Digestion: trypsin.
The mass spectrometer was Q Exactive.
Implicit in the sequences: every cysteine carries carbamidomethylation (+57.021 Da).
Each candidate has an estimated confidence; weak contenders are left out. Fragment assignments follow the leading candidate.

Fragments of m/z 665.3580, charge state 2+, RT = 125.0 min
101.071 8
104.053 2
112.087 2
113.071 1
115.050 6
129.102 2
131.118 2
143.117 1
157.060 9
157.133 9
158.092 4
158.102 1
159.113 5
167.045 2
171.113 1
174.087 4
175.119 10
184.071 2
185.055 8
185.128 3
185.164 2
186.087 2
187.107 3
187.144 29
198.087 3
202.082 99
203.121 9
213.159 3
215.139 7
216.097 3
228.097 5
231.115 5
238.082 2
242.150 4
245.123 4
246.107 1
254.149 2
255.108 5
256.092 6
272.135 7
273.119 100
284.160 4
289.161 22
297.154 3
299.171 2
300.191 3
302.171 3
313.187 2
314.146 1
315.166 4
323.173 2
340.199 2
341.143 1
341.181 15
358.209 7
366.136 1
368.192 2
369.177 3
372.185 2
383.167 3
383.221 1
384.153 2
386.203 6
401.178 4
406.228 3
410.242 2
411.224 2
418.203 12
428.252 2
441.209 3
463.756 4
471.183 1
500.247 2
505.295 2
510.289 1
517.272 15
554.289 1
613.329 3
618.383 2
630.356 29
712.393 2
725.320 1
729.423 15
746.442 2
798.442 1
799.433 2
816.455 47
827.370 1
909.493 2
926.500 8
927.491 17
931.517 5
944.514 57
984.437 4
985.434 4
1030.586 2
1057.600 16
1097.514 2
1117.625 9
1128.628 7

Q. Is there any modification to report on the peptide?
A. None.

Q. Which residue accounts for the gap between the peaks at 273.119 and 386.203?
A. The interval measures 113.084 and matches leucine or isoleucine (L/I), residue mass 113.084.

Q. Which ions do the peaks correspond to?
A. 175.119 is y1; 289.161 is y2; 418.203 is y3; 517.272 is y4; 630.356 is y5; 729.423 is y6; 816.455 is y7; 944.514 is y8; 1057.600 is y9; 1128.628 is y10; 202.082 is b2; 273.119 is b3; 386.203 is b4; 158.092 is y1-NH3; 272.135 is y2-NH3; 401.178 is y3-NH3; 500.247 is y4-NH3; 613.329 is y5-NH3; 712.393 is y6-NH3; 798.442 is y7-H2O; 799.433 is y7-NH3; 926.500 is y8-H2O; 927.491 is y8-NH3; 463.756 is y8-H2O^2; 184.071 is b2-H2O; 185.055 is b2-NH3; 255.108 is b3-H2O; 256.092 is b3-NH3; 368.192 is b4-H2O; 369.177 is b4-NH3; 174.087 is a2; 245.123 is a3; 358.209 is a4; 157.133 is int. AI-CO; 159.113 is int. SV-CO; 185.128 is int. AI; 185.164 is int. VL-CO; 186.087 is int. NA; 187.107 is int. SV; 198.087 is int. QS-H2O; 213.159 is int. VL; 216.097 is int. QS; 242.150 is int. IQ; 297.154 is int. QSV-H2O; 299.171 is int. NAI; 300.191 is int. SVL; 313.187 is int. AIQ; 315.166 is int. QSV; 428.252 is int. IQSV; 101.071 is imm Q; 112.087 is imm R-NH3

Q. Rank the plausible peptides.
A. SNAIQSVLVENR (confidence 99%)

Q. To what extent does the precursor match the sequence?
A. The error is -2.5 ppm, given a calculated m/z of 665.3597.

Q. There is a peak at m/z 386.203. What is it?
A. The peak at m/z 386.203 comes from b4, that is, the first 4 residues (SNAI), charge 1+.

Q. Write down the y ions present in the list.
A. y1, y2, y3, y4, y5, y6, y7, y8, y9 and y10.